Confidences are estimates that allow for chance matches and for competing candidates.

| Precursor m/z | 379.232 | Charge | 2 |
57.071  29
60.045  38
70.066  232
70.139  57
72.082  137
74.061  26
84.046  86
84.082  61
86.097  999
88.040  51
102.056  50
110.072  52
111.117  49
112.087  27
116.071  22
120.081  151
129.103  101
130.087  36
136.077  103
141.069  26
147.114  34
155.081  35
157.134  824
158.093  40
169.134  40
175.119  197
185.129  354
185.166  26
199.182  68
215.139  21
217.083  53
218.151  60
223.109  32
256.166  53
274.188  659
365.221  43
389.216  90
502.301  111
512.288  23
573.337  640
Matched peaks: 175.119 (y1 +R), 274.188 (y2 +V), 389.216 (y3 +D), 502.301 (y4 +L), 573.337 (y5 +A), 185.129 (b2 +AL), 256.166 (b3 +A), 158.093 (y1-NH3), 157.134 (a2), 72.082 (imm(V)), 86.097 (imm(L/I)), 88.040 (imm(D)), 112.087 (imm(R-NH3))
Possible identities:
* ALALDVR	high, 95%
Mods: none
Calculated mass: 756.4494 Da
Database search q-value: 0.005
From protein: Histidine utilization repressor (hutC, Q9HU78)
Protein positions: 128-134
Species: Pseudomonas aeruginosa

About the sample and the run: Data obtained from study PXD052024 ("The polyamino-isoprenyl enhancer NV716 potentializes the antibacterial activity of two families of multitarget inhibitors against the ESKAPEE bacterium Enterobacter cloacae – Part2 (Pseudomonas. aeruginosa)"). This sample is of Pseudomonas aeruginosa BWHPSA046 origin. Sample conditions: strain: PAO1; material: total cell lysate; extract: streptavidin enrichment of desthiobiotin-clicked proteins. The protein sample was treated with trypsin for digestion. Acquisition was done on Q Exactive Plus. The software merged each recognised isotope cluster into one peak at charge 1.